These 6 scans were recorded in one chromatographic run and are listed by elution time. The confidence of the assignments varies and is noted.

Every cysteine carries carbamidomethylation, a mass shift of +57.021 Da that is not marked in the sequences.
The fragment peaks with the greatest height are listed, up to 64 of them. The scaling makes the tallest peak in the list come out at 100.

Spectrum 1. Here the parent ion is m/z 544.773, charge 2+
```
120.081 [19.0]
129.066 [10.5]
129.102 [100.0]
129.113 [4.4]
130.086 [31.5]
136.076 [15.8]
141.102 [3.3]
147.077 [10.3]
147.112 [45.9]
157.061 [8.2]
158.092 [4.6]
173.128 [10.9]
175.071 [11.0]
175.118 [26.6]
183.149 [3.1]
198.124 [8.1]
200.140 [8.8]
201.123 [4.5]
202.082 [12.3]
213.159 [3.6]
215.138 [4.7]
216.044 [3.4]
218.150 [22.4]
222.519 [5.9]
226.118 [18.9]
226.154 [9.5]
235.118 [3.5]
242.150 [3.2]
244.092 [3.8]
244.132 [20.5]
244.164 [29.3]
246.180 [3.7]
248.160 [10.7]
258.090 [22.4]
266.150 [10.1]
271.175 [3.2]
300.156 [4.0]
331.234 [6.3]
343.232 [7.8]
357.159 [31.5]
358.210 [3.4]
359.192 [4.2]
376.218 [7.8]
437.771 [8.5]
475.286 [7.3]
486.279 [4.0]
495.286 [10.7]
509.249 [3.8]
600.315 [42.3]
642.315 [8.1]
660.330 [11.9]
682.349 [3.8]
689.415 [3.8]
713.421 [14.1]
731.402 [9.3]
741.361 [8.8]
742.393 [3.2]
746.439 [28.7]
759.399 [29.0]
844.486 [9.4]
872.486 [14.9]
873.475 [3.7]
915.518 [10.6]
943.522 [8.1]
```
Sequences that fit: {"SSSNIPCVPK": 0.80, "another sequence or form": 0.20}
Peak labels: y(1)-H2O = 129.102, y(1)-NH3 = 130.086, a(2) = 147.077, y(1) = 147.112, b(2)-H2O = 157.061, b(2) = 175.071, y(2)-H2O = 226.154, b(3)-H2O = 244.092, y(2) = 244.164, y(3) = 343.232, int(PCV) = 357.159, y(5) = 600.315

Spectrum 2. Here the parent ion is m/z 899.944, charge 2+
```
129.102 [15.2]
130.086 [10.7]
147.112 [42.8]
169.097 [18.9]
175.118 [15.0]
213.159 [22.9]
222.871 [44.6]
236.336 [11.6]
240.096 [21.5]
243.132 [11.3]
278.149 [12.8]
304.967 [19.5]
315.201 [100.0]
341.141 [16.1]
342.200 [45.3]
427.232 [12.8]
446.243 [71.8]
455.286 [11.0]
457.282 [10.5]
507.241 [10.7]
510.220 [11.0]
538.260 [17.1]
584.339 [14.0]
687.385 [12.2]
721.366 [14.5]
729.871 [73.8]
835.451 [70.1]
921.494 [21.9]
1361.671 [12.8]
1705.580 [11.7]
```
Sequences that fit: {"(pyro)-QQTPPSQQPLHQPAMK": 0.90}
From protein: Trinucleotide repeat-containing gene 6A protein (Tnrc6a, Q3UHK8)
Peak labels: y(1)-H2O = 129.102, y(1)-NH3 = 130.086, y(1) = 147.112, b(2) = 240.096, y(2) = 278.149, b(3) = 341.141, y(4) = 446.243, int(PPSQQ) = 538.260, y(13)-NH3^2 = 721.366, y(13)^2 = 729.871, y(8) = 921.494, y(12) = 1361.671

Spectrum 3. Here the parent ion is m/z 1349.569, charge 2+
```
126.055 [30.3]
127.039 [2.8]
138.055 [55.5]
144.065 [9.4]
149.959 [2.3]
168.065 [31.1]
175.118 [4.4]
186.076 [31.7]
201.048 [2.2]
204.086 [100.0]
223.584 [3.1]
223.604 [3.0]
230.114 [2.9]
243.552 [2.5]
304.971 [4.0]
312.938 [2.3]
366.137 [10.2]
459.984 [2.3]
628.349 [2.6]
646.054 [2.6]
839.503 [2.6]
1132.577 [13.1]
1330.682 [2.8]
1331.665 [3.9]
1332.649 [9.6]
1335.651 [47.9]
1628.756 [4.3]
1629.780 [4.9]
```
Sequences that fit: unknown

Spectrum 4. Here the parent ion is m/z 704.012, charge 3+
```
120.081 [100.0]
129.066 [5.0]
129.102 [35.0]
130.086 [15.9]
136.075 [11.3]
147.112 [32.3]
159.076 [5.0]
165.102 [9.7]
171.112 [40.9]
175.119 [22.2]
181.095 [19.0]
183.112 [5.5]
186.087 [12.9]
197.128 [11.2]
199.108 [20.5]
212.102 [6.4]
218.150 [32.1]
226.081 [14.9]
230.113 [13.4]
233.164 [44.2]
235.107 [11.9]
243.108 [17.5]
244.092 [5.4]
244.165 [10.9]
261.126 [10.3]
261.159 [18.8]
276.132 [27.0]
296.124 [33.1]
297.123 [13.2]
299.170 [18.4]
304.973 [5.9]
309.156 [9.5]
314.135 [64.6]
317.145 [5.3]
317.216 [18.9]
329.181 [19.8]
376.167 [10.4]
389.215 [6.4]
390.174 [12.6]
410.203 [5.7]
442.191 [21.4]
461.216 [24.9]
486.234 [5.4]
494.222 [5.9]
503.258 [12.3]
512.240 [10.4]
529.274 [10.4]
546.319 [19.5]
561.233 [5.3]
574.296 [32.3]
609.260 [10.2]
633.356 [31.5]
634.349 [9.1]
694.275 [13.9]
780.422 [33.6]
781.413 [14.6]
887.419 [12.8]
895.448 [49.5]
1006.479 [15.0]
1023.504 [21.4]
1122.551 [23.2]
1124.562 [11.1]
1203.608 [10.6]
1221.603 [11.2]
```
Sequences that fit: no peptide assigned

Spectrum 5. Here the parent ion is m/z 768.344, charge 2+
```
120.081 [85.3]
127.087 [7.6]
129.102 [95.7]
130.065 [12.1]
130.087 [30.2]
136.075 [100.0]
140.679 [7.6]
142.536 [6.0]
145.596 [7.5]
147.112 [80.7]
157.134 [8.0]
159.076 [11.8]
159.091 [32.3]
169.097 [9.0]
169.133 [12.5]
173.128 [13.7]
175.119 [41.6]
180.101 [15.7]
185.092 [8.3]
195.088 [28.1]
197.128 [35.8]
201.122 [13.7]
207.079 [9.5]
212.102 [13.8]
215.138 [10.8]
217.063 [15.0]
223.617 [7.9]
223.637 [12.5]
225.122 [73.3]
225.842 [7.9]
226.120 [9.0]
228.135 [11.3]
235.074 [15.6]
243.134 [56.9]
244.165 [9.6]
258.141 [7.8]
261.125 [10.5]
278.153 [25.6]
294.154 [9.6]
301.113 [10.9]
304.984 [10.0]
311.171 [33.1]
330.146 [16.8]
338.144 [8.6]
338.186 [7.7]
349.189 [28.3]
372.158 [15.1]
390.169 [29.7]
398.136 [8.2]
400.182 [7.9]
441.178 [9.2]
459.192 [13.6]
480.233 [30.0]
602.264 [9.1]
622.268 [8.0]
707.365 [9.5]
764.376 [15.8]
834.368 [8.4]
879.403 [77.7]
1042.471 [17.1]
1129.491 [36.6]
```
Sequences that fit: no reliable match

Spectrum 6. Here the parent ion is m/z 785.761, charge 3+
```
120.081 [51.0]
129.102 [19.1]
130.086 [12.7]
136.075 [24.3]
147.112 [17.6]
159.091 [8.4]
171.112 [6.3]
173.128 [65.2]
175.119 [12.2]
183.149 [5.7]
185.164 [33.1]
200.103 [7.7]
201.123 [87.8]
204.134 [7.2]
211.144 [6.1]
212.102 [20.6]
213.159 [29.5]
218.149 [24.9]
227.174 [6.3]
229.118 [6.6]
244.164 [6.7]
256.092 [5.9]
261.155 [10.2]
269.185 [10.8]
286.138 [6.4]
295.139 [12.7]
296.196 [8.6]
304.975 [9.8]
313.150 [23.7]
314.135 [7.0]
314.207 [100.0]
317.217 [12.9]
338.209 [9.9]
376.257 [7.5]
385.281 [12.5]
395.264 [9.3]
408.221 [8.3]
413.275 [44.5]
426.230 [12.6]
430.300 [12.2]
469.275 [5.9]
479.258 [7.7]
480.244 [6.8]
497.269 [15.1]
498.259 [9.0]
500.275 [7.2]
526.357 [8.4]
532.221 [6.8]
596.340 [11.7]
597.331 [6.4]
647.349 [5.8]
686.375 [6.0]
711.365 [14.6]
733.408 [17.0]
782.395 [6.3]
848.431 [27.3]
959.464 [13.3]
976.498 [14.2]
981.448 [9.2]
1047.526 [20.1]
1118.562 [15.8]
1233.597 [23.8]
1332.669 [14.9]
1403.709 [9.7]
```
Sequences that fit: unidentified

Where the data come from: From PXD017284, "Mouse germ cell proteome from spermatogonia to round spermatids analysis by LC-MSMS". Sample species: Mus musculus. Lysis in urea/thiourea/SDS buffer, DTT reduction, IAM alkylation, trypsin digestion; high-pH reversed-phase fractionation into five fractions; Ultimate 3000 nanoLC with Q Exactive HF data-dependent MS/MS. The sample: material: male germ cells; fraction: fraction 3. Digestion of the proteins employed trypsin. Which instrument and fragmentation? Q Exactive HF and HCD.